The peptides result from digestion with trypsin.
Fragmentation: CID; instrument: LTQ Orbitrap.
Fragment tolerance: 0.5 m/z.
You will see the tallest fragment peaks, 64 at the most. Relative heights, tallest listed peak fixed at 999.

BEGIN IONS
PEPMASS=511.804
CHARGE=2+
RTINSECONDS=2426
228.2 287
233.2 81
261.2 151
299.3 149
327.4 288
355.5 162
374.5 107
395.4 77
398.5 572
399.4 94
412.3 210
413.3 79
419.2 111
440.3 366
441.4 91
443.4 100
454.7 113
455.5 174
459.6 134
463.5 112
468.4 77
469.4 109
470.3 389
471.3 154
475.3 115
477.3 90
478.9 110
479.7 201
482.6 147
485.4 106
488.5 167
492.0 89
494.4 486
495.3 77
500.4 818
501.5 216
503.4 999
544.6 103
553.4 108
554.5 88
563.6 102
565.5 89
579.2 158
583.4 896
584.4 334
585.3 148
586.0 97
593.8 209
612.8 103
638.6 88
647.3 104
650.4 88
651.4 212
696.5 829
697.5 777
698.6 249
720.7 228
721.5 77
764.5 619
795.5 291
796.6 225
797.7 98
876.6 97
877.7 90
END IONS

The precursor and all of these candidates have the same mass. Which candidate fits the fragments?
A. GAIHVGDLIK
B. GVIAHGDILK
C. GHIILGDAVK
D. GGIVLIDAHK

D.

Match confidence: 99%
Peaks accounted for: 470.3 = y4; 583.4 = y5; 696.5 = y6; 795.5 = y7; 398.5 = y7^2; 228.2 = b3; 327.4 = b4; 440.3 = b5; 553.4 = b6; 876.6 = b9; 650.4 = b7-18; 299.3 = a4; 441.4 = b5 13C; 471.3 = y4 13C; 584.4 = y5 13C